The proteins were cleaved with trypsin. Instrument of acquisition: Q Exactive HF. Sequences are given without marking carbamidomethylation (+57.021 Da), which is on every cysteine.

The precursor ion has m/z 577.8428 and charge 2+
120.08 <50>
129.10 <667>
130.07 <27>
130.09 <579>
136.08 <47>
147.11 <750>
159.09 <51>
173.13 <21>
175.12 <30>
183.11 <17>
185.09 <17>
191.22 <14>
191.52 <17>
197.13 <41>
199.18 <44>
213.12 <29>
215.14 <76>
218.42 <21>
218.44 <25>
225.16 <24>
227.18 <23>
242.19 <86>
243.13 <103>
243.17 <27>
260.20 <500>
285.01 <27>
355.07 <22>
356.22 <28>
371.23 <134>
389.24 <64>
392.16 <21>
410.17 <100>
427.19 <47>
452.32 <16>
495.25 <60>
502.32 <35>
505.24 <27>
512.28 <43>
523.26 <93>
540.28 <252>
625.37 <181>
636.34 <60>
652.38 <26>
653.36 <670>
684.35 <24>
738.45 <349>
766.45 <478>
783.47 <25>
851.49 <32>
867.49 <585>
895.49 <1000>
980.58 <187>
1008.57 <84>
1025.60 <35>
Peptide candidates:
#1 (+27.99)-NVQGIIEILK	likely
#2 (+27.99)-NVQGIIIELK	long shot
Fragment assignments (first sequence):
y1-H2O	129.10
y1-NH3	130.09
y1	147.11
internal-II-CO	199.18
internal-IE-CO	215.14
internal-II	227.18
y2-H2O	242.19
internal-IE	243.13
y2-NH3	243.17
y2	260.20
internal-IIE	356.22
b4-NH3	410.17
b4	427.19
y4	502.32
a5	512.28
b5-NH3	523.26
b5	540.28
a6	625.37
b6-NH3	636.34
b6	653.36
a8	867.49
b8	895.49
a9	980.58
b9	1008.57